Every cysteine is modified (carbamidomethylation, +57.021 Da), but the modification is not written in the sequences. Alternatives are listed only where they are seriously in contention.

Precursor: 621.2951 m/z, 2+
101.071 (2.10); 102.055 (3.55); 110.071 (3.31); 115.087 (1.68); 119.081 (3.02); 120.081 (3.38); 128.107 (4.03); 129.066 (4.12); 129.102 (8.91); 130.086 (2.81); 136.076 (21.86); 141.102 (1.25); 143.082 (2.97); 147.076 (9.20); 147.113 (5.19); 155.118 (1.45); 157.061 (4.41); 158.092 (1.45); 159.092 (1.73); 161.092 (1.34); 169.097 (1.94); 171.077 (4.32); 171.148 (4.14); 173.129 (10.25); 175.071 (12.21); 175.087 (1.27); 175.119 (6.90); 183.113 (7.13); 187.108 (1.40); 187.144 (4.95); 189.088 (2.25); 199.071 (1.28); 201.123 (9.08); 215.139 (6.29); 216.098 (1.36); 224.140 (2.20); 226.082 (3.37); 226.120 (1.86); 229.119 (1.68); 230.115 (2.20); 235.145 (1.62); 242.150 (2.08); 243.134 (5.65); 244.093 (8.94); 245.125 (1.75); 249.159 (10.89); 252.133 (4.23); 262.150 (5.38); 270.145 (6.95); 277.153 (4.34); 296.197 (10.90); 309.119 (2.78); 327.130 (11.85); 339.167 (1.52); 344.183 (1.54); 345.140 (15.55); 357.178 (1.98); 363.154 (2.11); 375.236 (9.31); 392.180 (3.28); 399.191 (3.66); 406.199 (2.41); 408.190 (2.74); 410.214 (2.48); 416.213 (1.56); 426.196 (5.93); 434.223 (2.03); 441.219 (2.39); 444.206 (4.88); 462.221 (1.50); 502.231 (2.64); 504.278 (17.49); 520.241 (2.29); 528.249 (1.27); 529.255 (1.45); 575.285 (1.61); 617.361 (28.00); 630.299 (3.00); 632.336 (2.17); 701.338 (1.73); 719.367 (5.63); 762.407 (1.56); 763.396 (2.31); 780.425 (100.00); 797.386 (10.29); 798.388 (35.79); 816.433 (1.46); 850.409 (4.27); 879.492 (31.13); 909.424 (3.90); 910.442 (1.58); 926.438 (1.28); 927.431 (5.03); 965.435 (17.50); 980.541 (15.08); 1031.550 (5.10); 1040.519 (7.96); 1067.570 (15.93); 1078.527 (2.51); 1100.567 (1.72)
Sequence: YLDMSQELSR
Reliability: confident
Formula: C52H84N14O19S
Calculated mass: 1240.5758 Da
Precursor mass error: -0.1 ppm
Cleavages seen: 9 of 9
Precursor neutral mass: 1240.576 Da
Peak identities:
- y1+, 175.12
- y2+, 262.15
- y3+, 375.24
- y4+, 504.28
- y5+, 632.34
- y6+, 719.37
- y7+, 850.41
- y8+, 965.44
- y9+, 1078.53
- b2+, 277.15
- b3+, 392.18
- y1-NH3+, 158.09
- y2-NH3+, 245.13
- a2+, 249.16
- immonium Q, 101.07
- immonium E, 102.06
- immonium Y, 136.08

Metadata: Digestion protease: trypsin. Processing: isotope clusters collapsed and converted to charge 1; other peaks left as measured.